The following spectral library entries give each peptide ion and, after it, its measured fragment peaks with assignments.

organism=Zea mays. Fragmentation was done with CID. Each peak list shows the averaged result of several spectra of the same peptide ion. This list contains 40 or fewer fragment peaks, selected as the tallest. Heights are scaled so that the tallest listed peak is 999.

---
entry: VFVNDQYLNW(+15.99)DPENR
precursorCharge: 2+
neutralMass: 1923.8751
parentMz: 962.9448
mzs: [316.108, 387.183, 415.170, 473.161, 515.248, 523.275, 530.200, 575.274, 597.242, 630.278, 651.327, 685.315, 686.304, 702.246, 703.324, 723.252, 814.391, 826.368, 839.856, 866.391, 869.310, 887.323, 900.399, 928.434, 929.424, 930.427, 931.873, 944.419, 946.383, 951.471, 953.445, 954.423, 955.911, 964.564, 979.469, 982.387, 1000.426, 1041.512, 1169.562, 1398.627]
intensities: [488, 378, 399, 198, 432, 181, 485, 255, 207, 234, 703, 265, 296, 595, 194, 252, 562, 222, 190, 233, 342, 299, 199, 999, 198, 226, 187, 181, 601, 244, 203, 415, 494, 629, 181, 236, 185, 553, 204, 289]
annotation: [null, null, null, null, "y4", null, null, "b5", null, "y5", null, "b6-H2O", "b6-NH3", null, "b6", null, null, null, "y13^2", "b7", null, null, null, null, null, null, null, null, "y7", "a8", null, "precursor-NH3^2", null, null, "b8", null, null, null, null, null]
Conf.: 0.99

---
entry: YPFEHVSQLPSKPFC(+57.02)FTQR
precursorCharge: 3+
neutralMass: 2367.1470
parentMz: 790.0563
mzs: [478.223, 537.224, 551.263, 634.310, 634.807, 642.360, 674.285, 703.346, 703.667, 704.014, 707.356, 711.319, 712.321, 730.019, 735.687, 746.362, 755.873, 757.393, 773.353, 783.371, 784.037, 798.396, 799.889, 847.925, 849.440, 904.921, 916.459, 917.453, 955.435, 957.421, 959.441, 981.473, 988.442, 1055.008, 1059.506, 1078.957, 1084.542, 1101.524, 1170.551, 1267.621]
intensities: [252, 252, 250, 380, 471, 126, 300, 276, 350, 310, 478, 159, 290, 185, 590, 190, 204, 176, 282, 187, 468, 361, 185, 578, 297, 191, 322, 533, 999, 284, 159, 180, 254, 252, 219, 226, 333, 341, 126, 206]
annotation: ["y7^2", "b4", "b9^2", "y10^2", "y10^2 13C", null, "b5", "y17^3", null, null, "b12^2", "y5", null, null, "y18^3", "y12-NH3^2", "b13^2", null, "b6", null, "precursor-H2O^3", "y13^2", null, "y14^2", null, null, "y15^2", null, "y7", null, null, null, "b8", null, null, null, null, "b9", "y9", "y10"]
Conf.: 0.99

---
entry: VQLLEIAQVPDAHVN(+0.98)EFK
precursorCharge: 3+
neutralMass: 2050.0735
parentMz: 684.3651
mzs: [228.133, 341.212, 454.291, 529.242, 529.744, 538.250, 541.250, 541.284, 555.310, 557.359, 583.333, 634.295, 642.802, 645.328, 645.669, 646.331, 651.335, 654.375, 655.366, 669.391, 678.322, 678.829, 692.353, 696.416, 734.867, 767.465, 768.457, 774.372, 790.384, 799.383, 846.422, 855.928, 897.537, 912.468, 960.441, 967.997, 1039.480, 1057.485, 1156.559, 1284.595]
intensities: [289, 161, 145, 151, 211, 135, 89, 157, 175, 110, 202, 125, 119, 124, 201, 136, 125, 230, 106, 101, 111, 152, 200, 99, 220, 158, 89, 138, 105, 304, 94, 251, 107, 367, 88, 119, 90, 999, 171, 98]
annotation: ["b2", "b3", "b4", "y9^2", null, "y4", null, null, null, null, "b5", "y11-NH3^2", "y11^2", null, null, null, "y17^3", null, null, null, "y12^2", "y12^2 13C", null, "b6", "y13^2", "b7", "b7 13C", "y6", "y14-H2O^2", "y14^2", null, "y15^2", null, "y16^2", "y8", "y17-NH3^2", "y9-H2O", "y9", "y10", "y11"]
Conf.: 0.99

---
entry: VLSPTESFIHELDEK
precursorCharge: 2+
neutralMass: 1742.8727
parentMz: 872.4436
mzs: [213.155, 276.151, 300.186, 328.146, 373.184, 387.190, 391.175, 485.243, 504.259, 542.265, 609.315, 627.325, 633.301, 674.315, 674.819, 675.323, 698.826, 713.836, 714.337, 715.362, 722.842, 749.854, 757.353, 766.357, 770.358, 822.899, 861.425, 863.426, 883.440, 901.500, 974.507, 1030.511, 1111.566, 1117.542, 1240.611, 1246.583, 1259.602, 1347.630, 1444.680, 1532.715]
intensities: [68, 87, 130, 36, 95, 101, 78, 37, 72, 53, 44, 69, 117, 43, 48, 50, 65, 68, 127, 67, 935, 56, 149, 999, 260, 170, 47, 210, 108, 317, 65, 95, 41, 141, 38, 66, 107, 47, 85, 42]
annotation: ["b2", "y2", "b3", "PTE internal", null, null, "y3", "SFIH internal", "y4", null, "b6-H2O", "b6", "y5", "y11^2", "y11^2 13C", "PTESFI internal", null, "y12-H2O^2", "y12-NH3^2", null, "y12^2", null, "y13-H2O^2", "y13^2", "y6", "y14^2", "b8", "precursor-H2O^2", "y7", null, "b9", "y8", "b10", "y9", "b11", "y10", null, "y11", "y12", null]
Conf.: 0.99